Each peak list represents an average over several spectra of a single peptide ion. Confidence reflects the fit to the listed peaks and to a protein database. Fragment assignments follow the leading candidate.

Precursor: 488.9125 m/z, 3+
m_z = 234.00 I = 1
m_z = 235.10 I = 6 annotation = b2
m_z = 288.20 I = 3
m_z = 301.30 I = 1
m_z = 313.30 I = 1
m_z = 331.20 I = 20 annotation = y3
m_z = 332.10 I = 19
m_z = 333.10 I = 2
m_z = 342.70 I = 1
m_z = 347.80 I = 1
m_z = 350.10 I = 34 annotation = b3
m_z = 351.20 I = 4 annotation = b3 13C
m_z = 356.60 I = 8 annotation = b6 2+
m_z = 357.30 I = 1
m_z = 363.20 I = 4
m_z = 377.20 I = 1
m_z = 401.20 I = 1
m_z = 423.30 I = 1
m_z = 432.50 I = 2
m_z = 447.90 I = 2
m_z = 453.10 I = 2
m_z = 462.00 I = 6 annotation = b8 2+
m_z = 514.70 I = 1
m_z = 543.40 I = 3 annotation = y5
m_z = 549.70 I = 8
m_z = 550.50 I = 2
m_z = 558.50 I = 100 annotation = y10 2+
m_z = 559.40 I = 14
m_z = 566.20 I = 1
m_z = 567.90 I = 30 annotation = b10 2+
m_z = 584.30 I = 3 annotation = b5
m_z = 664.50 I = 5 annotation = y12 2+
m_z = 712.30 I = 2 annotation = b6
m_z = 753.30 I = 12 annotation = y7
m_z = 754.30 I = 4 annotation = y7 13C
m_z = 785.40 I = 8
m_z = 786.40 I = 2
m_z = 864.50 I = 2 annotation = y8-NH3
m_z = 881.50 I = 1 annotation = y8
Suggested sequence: HPDPHQPLPDPSK
Assignment confidence: 99%
Modifications: none; Formula: C65H97N19O20; Share of listed intensity explained: 75%; Cleavages seen: 7 of 12

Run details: The origin of the sample is Schizosaccharomyces pombe. Fragmentation technique: CID. Fragments were measured at unit resolution, so match them within 0.5 m/z.